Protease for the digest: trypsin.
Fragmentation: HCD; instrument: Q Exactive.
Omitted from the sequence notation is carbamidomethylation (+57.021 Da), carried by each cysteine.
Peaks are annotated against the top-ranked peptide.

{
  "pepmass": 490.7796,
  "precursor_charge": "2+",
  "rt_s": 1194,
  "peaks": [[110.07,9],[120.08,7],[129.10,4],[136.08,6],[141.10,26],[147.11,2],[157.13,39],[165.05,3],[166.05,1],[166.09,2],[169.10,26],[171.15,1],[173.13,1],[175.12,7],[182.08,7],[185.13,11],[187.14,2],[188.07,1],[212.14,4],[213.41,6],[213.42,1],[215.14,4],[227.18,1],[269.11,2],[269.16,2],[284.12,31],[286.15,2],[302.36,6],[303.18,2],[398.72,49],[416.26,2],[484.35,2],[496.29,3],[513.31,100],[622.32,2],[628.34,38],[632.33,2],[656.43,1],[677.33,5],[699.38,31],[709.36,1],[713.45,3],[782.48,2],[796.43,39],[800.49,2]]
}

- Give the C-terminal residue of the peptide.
  Arginine, i.e. R.

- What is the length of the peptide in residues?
  Residue count: 9.

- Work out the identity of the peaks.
  y1 +R	175.12
y2 +Q	303.18
y3 +I	416.26
y4 +P	513.31
y5 +D	628.34
y6 +A	699.38
y7 +P	796.43
y7^2	398.72
b2 +AL	185.13
y2-NH3	286.15
y4-NH3	496.29
a2	157.13
PA-CO internal	141.10
PA internal	169.10
PAD internal	284.12
PADPIQ internal	622.32

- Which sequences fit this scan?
  ALPADPIQR
ID confidence: 99%

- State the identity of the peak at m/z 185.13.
  It is b2 at m/z 185.13: the first 2 residues (AL), charge 1+.

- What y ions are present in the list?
  y1, y2, y3, y4, y5, y6 and y7.

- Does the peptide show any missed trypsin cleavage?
  Zero missed sites.